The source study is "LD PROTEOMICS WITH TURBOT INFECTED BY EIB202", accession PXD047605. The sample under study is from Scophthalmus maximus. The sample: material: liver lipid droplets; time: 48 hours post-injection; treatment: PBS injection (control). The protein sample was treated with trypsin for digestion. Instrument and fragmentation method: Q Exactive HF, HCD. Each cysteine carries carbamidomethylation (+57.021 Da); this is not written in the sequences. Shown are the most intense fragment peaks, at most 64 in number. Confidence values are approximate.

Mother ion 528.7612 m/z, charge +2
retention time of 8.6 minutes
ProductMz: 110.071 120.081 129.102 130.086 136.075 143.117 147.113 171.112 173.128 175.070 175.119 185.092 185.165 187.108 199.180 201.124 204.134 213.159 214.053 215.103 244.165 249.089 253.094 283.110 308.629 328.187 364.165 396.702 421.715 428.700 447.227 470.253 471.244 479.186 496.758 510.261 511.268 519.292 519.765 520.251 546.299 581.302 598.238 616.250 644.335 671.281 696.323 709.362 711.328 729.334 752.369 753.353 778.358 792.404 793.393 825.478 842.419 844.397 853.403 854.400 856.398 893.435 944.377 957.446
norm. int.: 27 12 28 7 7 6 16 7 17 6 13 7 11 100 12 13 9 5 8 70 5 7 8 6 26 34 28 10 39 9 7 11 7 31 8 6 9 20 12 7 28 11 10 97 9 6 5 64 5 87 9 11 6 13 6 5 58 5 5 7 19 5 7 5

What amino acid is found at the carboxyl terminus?
Lysine (K)

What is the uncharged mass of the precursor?
1055.508 Da; that is (m/z − 1.00728) times 2.

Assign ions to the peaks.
{"imm H": 110.071, "y1-H2O": 129.102, "y1-NH3": 130.086, "y1": 147.113, "internal-VI-CO": 185.165, "a2": 187.108, "y2": 204.134, "internal-VI": 213.159, "b2": 215.103, "internal-HD": 253.094, "y5++": 308.629, "b3": 328.187, "y3": 364.165, "y7++": 421.715, "y8++": 471.244, "precursor-NH3++": 520.251, "y5-H2O": 598.238, "y5": 616.250, "y6-H2O": 711.328, "y6": 729.334, "y7": 842.419}

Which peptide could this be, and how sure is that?
DVIIHDCGK
Chance of being right: 99%
Runners-up: nothing close

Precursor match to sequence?
Theory gives m/z 528.7608; the error is then +0.8 ppm.